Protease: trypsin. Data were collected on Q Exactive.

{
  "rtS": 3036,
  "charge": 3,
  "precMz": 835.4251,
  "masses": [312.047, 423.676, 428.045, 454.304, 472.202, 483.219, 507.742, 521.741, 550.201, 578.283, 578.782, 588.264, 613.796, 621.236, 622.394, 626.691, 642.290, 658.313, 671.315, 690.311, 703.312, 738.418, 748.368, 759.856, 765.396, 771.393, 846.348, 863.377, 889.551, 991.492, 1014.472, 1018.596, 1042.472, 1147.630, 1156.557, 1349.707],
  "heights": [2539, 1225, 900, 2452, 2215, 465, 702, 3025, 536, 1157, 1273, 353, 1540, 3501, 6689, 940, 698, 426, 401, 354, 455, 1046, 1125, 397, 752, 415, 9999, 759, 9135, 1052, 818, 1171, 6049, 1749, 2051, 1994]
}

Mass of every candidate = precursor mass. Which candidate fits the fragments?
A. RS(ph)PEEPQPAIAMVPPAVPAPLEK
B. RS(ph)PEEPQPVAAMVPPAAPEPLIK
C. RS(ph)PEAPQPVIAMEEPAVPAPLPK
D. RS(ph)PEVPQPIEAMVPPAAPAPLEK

RS(ph)PEAPQPVIAMEEPAVPAPLPK (C). In terms of matched b and y ions, the counts are 2 for A, 1 for B, 15 for C and 1 for D.

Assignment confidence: almost certain
Peak assignments:
454.304 → y4
622.394 → y6
889.551 → y9
1018.596 → y10
1147.630 → y11
1349.707 → y13
550.201 → b4
621.236 → b5
846.348 → b7
423.676 → b7^2+
472.202 → b8^2+
1042.472 → b9
521.741 → b9^2+
578.283 → b10^2+
613.796 → b11^2+
748.368 → b7-H3PO4
1014.472 → a9
578.782 → b10^2+ isotope